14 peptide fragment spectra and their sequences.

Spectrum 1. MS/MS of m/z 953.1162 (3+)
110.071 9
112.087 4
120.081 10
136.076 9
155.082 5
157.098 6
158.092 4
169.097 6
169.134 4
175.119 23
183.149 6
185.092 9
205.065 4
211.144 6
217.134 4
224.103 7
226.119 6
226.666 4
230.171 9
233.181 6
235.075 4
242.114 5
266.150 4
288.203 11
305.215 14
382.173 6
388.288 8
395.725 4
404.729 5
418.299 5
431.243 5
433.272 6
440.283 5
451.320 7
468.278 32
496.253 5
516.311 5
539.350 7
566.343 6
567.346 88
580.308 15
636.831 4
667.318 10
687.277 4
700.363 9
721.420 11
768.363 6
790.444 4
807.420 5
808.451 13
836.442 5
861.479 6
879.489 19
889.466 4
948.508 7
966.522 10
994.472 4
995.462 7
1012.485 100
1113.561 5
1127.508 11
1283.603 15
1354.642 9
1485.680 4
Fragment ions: Imm-R-NH3 at 112.087, Imm-F at 120.081, Imm-Y at 136.076, int. PG at 155.082, int. GV at 157.098, y1-NH3 at 158.092, y1 at 175.119, int. M[Oxidation]G at 205.065, int. PGS-H2O at 224.103, int. SM[Oxidation] at 235.075, int. PGS at 242.114, tag ion at 305.215, a1 at 440.283, b1 at 468.278, y4 at 496.253, a2 at 539.350, b2 at 567.346, y6 at 667.318, b4 at 721.420, y7 at 768.363, b5-H2O at 790.444, b5 at 808.451, b6-H2O at 861.479, b6 at 879.489, b7-H2O at 948.508, b7 at 966.522, y9-H2O at 994.472, y9-NH3 at 995.462, y9 at 1012.485, b8 at 1113.561, y10 at 1127.508, y12 at 1283.603, y13 at 1354.642, y14 at 1485.680
Potential peptides:
1. [TMTpro]-YVPGSASM[Oxidation]GTTMAGVDPFTGNSAYR: 0.98
Modifications: a TMTpro tag on the N-terminus and oxidation on M8
Cleavages seen: 16 of 24

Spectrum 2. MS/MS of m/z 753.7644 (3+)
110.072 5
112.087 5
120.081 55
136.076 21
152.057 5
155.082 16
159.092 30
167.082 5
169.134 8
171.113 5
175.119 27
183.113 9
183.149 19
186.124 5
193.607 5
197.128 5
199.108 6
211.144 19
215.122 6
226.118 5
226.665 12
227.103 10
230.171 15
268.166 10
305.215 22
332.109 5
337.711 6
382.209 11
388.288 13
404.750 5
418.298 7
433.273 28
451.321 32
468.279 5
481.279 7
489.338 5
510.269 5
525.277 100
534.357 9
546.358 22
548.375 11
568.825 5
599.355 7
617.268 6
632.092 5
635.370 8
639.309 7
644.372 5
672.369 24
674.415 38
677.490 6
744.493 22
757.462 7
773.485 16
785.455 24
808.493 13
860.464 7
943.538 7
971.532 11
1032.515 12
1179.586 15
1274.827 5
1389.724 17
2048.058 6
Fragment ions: Imm-F at 120.081, Imm-Y at 136.076, Imm-W at 159.092, int. PGL at 268.166, tag ion at 305.215, int. PGLN at 382.209, y4^2 at 404.750, y1 at 451.321, b1 at 468.279, int. PGLNV at 481.279, y2-CH4SO at 534.357, a3 at 644.372, b3 at 672.369, y4-CH4SO at 744.493, a4 at 757.462, b4 at 785.455, y4 at 808.493, a5 at 943.538, b5 at 971.532
Potential peptides:
1. [TMTpro]-YGFLWPGLNVPLM[Oxidation]K[TMTpro]: 0.90
Modifications: a TMTpro tag on the N-terminus, oxidation on M13 and a TMTpro tag on K14
Cleavages seen: 6 of 13

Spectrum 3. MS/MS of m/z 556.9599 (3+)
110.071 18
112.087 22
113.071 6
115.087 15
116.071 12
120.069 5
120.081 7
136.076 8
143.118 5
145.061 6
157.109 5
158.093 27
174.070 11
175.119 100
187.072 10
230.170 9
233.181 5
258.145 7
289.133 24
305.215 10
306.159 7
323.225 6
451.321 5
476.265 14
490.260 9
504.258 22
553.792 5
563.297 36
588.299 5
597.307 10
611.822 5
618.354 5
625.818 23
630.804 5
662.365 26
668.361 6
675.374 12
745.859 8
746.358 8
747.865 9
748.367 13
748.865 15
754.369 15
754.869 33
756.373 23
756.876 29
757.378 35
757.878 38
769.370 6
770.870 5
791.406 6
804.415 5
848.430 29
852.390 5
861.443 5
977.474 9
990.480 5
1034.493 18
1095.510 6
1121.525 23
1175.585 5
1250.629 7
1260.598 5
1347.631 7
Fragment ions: Imm-R-NH3 at 112.087, int. SG at 145.061, y1-H2O at 157.109, y1-NH3 at 158.093, y1 at 175.119, int. GE at 187.072, int. SGL at 258.145, y2-NH3 at 289.133, tag ion at 305.215, y2 at 306.159, y4 at 476.265, b7^2 at 504.258, b8^2 at 553.792, y5 at 563.297, b9-H2O^2 at 588.299, b9^2 at 597.307, b3-NH3 at 618.354, b10^2 at 625.818, y12-NH3^2 at 630.804, y6 at 662.365, b4-NH3 at 675.374, y7 at 791.406, b5-NH3 at 804.415, y8 at 848.430, b6-NH3 at 861.443, y9 at 977.474, b7-NH3 at 990.480, y10 at 1034.493, y11 at 1121.525, b10 at 1250.629, y12-NH3 at 1260.598
Potential peptides:
1. [TMTpro]-SRSGEGEVSGLMR: 0.99
Modifications: a TMTpro tag on the N-terminus
Cleavages seen: 11 of 12

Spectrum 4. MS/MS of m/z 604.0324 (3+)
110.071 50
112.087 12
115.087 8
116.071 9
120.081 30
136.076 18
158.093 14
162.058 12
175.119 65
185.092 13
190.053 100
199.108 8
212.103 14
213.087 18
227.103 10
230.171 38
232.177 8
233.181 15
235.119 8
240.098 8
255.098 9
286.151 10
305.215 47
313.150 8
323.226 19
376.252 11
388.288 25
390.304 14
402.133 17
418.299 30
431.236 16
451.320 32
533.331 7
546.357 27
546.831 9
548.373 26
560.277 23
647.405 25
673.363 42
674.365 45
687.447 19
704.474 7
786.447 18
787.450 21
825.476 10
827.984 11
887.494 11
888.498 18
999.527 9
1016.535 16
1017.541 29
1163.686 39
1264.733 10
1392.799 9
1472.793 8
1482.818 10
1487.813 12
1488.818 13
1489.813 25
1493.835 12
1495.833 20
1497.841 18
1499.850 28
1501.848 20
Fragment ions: Imm-R-NH3 at 112.087, Imm-F at 120.081, y1-NH3 at 158.093, y1 at 175.119, tag ion at 305.215, int. TPN at 313.150, a1 at 390.304, b1 at 418.299, b2 at 546.357, b3 at 647.405, y3-NH3 at 687.447, y3 at 704.474, y7 at 1163.686, y8 at 1264.733, y9 at 1392.799
Potential peptides:
1. [TMTpro]-LQTPNTFPK[TMTpro]R: 0.99
Modifications: a TMTpro tag on the N-terminus and a TMTpro tag on K9
Cleavages seen: 5 of 9

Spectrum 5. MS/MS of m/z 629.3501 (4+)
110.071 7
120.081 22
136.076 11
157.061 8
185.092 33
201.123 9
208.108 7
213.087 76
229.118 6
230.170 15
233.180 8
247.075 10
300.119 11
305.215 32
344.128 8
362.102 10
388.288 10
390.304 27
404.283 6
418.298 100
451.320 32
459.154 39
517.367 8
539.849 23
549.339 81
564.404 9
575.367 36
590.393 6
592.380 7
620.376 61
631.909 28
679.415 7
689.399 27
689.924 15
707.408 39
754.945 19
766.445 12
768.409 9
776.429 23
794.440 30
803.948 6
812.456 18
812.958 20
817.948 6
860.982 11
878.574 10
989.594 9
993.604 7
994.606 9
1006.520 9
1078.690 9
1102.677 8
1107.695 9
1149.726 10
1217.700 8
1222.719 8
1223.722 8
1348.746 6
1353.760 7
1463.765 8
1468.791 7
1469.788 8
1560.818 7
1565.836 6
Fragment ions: int. SP at 185.092, int. TV at 201.123, int. PD at 213.087, int. DL at 229.118, int. DM at 247.075, int. SPD at 300.119, tag ion at 305.215, int. PDM at 344.128, int. DMD at 362.102, a1 at 390.304, b1 at 418.298, y1 at 451.320, int. PDMD at 459.154, y7^2 at 539.849, b2 at 549.339, y8^2 at 575.367, y2-NH3 at 590.393, a3 at 592.380, b3 at 620.376, y9^2 at 631.909, a4 at 679.415, b4-H2O at 689.399, b4 at 707.408, y11^2 at 754.945, a5 at 766.445, b5-H2O at 776.429, b5 at 794.440, y12-NH3^2 at 803.948, y12^2 at 812.456, y12^2 iso1 at 812.958, y13^2 at 860.982, y5 at 878.574, b7 at 1006.520, y7 at 1078.690, y8 at 1149.726
Potential peptides:
1. [TMTpro]-IMASSPDMDLATVSALRK[TMTpro]: 0.99
Modifications: a TMTpro tag on the N-terminus and a TMTpro tag on K18
Cleavages seen: 12 of 17

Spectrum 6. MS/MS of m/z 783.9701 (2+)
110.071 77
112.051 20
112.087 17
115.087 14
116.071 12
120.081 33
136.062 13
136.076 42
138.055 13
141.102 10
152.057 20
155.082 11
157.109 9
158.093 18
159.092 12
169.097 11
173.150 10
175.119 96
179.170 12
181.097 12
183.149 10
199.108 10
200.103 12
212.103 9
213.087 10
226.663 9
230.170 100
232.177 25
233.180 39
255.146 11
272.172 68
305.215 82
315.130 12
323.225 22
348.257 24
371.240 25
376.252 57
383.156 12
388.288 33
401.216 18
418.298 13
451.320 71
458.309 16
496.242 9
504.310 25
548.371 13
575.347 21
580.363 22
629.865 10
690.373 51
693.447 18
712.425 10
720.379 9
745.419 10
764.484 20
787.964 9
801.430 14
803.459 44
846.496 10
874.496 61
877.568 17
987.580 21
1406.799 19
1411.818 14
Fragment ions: tag ion at 305.215, int. QAD at 315.130, a1 at 348.257, b1 at 376.252, y1 at 451.320, b2 at 504.310, b3 at 575.347, y2 at 580.363, b4 at 690.373, y3 at 693.447, y4 at 764.484, b5 at 803.459, a6 at 846.496, b6 at 874.496, y5 at 877.568, b7 at 987.580
Potential peptides:
1. [TMTpro]-AQADLALEK[TMTpro]: 0.99
Modifications: a TMTpro tag on the N-terminus and a TMTpro tag on K9
Cleavages seen: 8 of 8

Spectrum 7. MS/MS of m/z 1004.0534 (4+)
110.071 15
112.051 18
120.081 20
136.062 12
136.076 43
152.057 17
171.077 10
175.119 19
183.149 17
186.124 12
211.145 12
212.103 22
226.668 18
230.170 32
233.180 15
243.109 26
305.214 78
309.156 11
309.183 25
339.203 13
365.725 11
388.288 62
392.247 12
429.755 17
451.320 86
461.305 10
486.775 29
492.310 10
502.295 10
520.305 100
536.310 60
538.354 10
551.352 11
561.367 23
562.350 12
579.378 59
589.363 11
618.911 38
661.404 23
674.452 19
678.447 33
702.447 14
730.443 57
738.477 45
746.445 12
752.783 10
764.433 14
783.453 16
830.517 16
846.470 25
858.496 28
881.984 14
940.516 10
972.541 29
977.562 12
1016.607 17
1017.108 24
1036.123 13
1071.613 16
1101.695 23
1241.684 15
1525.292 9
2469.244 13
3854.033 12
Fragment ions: Imm-Y at 136.076, tag ion at 305.214, int. PNP at 309.156, int. QPL at 339.203, b1 at 392.247, y1 at 451.320, a2 at 492.310, b2-H2O at 502.295, b2 at 520.305, y2-H2O at 561.367, y2-NH3 at 562.350, y2 at 579.378, a3 at 589.363, int. LQK[TMTpro] at 674.452, y3 at 678.447, a4 at 702.447, b4 at 730.443, b5 at 858.496, y5 at 940.516, b6 at 972.541, y6-CH4SO at 977.562, b13^2 at 1016.607, b13^2 iso1 at 1017.108, b7 at 1071.613, b9-H2O at 1241.684
Potential peptides:
1. [TMTpro]-SQPLQNVSTVLQK[TMTpro]PNPLYNQNTDM[Oxidation]VQK[TMTpro]: 0.90
Modifications: a TMTpro tag on the N-terminus, a TMTpro tag on K13, oxidation on M24 and a TMTpro tag on K27
Cleavages seen: 11 of 26

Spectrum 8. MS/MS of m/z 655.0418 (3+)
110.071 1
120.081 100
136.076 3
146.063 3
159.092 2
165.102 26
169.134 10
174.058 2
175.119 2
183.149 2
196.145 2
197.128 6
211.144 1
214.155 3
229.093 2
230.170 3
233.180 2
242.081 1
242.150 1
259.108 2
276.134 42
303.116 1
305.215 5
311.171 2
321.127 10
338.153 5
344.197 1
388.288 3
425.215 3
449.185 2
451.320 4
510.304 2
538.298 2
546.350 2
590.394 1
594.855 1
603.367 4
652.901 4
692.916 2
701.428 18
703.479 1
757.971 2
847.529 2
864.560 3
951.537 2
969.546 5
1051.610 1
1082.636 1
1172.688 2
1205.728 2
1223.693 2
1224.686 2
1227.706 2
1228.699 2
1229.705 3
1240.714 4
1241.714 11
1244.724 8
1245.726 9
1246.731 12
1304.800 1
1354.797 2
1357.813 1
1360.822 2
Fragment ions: Imm-F at 120.081, a1 at 146.063, int. PV-CO at 169.134, b1 at 174.058, int. LP-CO at 183.149, int. PV at 197.128, int. LP at 211.144, int. QL-CO at 214.155, int. NN at 229.093, int. QL at 242.150, int. FQ at 276.134, b2-H2O at 303.116, tag ion at 305.215, int. PVN at 311.171, b2 at 321.127, int. PVNN at 425.215, b3 at 449.185, y1 at 451.320, int. PVNNL at 538.298, y7^2 at 546.350, y2-NH3 at 590.394, y8-NH3^2 at 594.855, y8^2 at 603.367, y9^2 at 652.901, y10-NH3^2 at 692.916, y10^2 at 701.428, y3-NH3 at 703.479, y11^2 at 757.971, y5-NH3 at 847.529, y5 at 864.560, y8 at 1205.728, y9 at 1304.800
Potential peptides:
1. [Acetyl]-MFQLPVNNLGSLRK[TMTpro]: 0.99
Modifications: acetylation on the N-terminus and a TMTpro tag on K14
Cleavages seen: 9 of 13

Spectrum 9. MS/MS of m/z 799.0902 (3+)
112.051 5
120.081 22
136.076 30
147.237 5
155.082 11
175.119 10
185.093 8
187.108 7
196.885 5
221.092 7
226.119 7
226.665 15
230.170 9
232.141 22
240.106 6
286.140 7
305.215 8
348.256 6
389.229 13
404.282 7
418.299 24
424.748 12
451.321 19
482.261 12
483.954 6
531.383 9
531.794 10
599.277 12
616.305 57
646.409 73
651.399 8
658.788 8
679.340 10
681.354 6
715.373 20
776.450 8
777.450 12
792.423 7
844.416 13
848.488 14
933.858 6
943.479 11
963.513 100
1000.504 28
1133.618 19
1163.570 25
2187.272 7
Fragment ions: Imm-Y at 136.076, int. PG at 155.082, y1 at 175.119, int. YG at 221.092, y2 at 232.141, int. ADV at 286.140, tag ion at 305.215, b1 at 418.299, b2 at 531.383, y6-NH3 at 599.277, y6 at 616.305, b3 at 646.409, y7 at 715.373, b4 at 777.450, y8 at 844.416, b5 at 848.488, y9 at 943.479, b6 at 963.513, y10 at 1000.504, b8 at 1133.618, y11 at 1163.570
Potential peptides:
1. [TMTpro]-LLDMADVAVYGVEVPGTEGR: 0.99
Modifications: a TMTpro tag on the N-terminus
Cleavages seen: 15 of 19

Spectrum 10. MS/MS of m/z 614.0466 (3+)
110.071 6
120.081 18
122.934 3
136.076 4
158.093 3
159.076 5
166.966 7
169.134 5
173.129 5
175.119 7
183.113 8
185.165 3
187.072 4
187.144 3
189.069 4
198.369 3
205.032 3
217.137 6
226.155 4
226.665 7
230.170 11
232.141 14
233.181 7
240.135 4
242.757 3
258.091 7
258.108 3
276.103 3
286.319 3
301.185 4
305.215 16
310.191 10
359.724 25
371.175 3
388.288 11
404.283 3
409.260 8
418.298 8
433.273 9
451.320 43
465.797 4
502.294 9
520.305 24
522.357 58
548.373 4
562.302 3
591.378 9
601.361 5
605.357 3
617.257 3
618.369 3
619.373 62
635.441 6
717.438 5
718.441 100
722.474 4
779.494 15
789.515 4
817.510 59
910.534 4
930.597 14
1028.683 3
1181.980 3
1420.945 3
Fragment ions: int. MG at 189.069, int. MGS-H2O at 258.091, int. MGS at 276.103, tag ion at 305.215, b1 at 433.273, y1 at 451.320, b2-H2O at 502.294, b2 at 520.305, y2 at 522.357, a3 at 591.378, b3-H2O at 601.361, b3 at 619.373, y3 at 635.441, b4 at 718.441, y4 at 722.474, y5 at 779.494, a5 at 789.515, b5 at 817.510, y6 at 910.534, b6 at 930.597
Potential peptides:
1. [TMTpro]-QSVVVLMGSLAK[TMTpro]: 0.99
Modifications: a TMTpro tag on the N-terminus and a TMTpro tag on K12
Cleavages seen: 11 of 11

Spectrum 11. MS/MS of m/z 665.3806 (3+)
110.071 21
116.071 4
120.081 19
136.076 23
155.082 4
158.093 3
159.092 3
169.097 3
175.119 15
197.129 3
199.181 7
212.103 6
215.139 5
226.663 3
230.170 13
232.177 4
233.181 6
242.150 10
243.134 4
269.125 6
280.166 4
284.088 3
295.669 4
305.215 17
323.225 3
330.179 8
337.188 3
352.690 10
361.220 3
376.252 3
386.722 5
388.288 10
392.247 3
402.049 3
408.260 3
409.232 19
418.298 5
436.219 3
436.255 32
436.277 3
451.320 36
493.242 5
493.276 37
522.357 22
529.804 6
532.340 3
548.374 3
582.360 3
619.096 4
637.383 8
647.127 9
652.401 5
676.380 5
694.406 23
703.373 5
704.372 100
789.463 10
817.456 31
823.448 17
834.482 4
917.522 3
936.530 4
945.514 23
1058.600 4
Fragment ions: int. GP at 155.082, int. PN at 212.103, int. IE-CO at 215.139, int. LQ at 242.150, int. IE at 243.134, int. GPN at 269.125, tag ion at 305.215, a1 at 408.260, b1 at 436.255, y1 at 451.320, b2 at 493.276, y2 at 522.357, y3 at 637.383, a4 at 676.380, y4 at 694.406, b4 at 704.372, a5 at 789.463, b5 at 817.456, y5 at 823.448, a6 at 917.522, y6 at 936.530, b6 at 945.514, b7 at 1058.600
Potential peptides:
1. [TMTpro]-MGPNLQLIEGDAK[TMTpro]: 0.99
Modifications: a TMTpro tag on the N-terminus and a TMTpro tag on K13
Cleavages seen: 11 of 12

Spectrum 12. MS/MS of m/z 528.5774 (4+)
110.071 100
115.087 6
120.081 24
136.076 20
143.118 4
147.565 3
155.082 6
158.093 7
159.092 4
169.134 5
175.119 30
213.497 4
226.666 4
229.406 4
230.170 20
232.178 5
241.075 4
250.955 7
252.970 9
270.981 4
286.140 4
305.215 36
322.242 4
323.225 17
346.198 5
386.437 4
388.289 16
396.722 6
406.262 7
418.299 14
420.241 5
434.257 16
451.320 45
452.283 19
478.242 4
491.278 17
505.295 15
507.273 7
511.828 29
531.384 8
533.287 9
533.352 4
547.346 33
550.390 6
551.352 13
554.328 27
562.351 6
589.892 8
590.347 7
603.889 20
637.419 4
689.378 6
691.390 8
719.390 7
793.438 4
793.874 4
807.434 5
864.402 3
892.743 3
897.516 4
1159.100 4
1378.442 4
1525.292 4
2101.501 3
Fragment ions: Imm-H at 110.071, int. AVD at 286.140, tag ion at 305.215, y3^2 at 346.198, y4^2 at 396.722, y1 at 451.320, b4^2 at 511.828, b5^2 at 547.346, y2 at 554.328, b6^2 at 603.889, y3 at 691.390
Potential peptides:
1. [TMTpro]-K[TMTpro]AVDALLTHCK[TMTpro]: 0.99
Modifications: a TMTpro tag on the N-terminus, a TMTpro tag on K1 and a TMTpro tag on K11
Cleavages seen: 7 of 10

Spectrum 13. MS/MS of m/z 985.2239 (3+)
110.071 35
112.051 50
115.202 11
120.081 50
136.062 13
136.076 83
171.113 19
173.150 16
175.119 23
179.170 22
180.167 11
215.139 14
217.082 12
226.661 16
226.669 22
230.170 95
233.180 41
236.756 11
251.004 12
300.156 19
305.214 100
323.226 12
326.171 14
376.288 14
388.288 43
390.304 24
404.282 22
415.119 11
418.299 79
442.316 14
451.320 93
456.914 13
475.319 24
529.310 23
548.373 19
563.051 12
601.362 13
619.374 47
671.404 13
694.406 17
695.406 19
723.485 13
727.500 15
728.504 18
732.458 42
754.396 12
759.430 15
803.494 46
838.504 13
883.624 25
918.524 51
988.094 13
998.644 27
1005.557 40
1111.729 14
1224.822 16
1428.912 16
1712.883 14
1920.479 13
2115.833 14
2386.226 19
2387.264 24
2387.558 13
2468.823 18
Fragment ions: Imm-F at 120.081, Imm-Y at 136.076, int. LAD at 300.156, tag ion at 305.214, a1 at 390.304, b1 at 418.299, y2^2 at 442.316, y1 at 451.320, b2 at 475.319, b4-H2O at 601.362, b4 at 619.374, b5 at 732.458, b6 at 803.494, y2 at 883.624, b7 at 918.524, y3 at 998.644, b8 at 1005.557, y4 at 1111.729, y5 at 1224.822, y7 at 1428.912
Potential peptides:
1. [TMTpro]-LGGSLADSYLDEGFLLDK[TMTpro]K[TMTpro]: 0.99
Modifications: a TMTpro tag on the N-terminus, a TMTpro tag on K18 and a TMTpro tag on K19
Cleavages seen: 13 of 18

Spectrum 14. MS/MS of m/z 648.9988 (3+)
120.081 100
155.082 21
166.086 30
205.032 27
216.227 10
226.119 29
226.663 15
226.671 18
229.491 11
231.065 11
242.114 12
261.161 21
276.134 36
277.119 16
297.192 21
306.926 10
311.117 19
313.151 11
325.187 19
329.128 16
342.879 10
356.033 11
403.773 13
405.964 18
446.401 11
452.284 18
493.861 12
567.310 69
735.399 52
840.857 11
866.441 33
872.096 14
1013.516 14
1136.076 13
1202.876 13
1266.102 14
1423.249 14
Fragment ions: Imm-F at 120.081, int. PG at 155.082, y1 at 166.086, int. PGA at 226.119, int. SPG at 242.114, y2-H2O at 276.134, y2-NH3 at 277.119, int. SPGA at 313.151, int. PGAV at 325.187, b1 at 452.284, b2 at 567.310, b4 at 735.399, b5 at 866.441, b6 at 1013.516
Potential peptides:
1. [TMTpro]-FDPAMFNISPGAVQF: 0.90
Modifications: a TMTpro tag on the N-terminus
Cleavages seen: 6 of 14

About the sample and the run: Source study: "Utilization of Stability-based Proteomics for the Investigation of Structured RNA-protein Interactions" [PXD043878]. Origin (species): Homo sapiens. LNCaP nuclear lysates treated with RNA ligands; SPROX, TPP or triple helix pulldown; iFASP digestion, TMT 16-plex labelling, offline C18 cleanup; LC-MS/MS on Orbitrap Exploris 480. Conditions of this sample: strain: LNCaP; material: nuclear lysate. The proteins underwent trypsin digestion. MS instrument: Orbitrap Exploris 480 | fragmentation: HCD.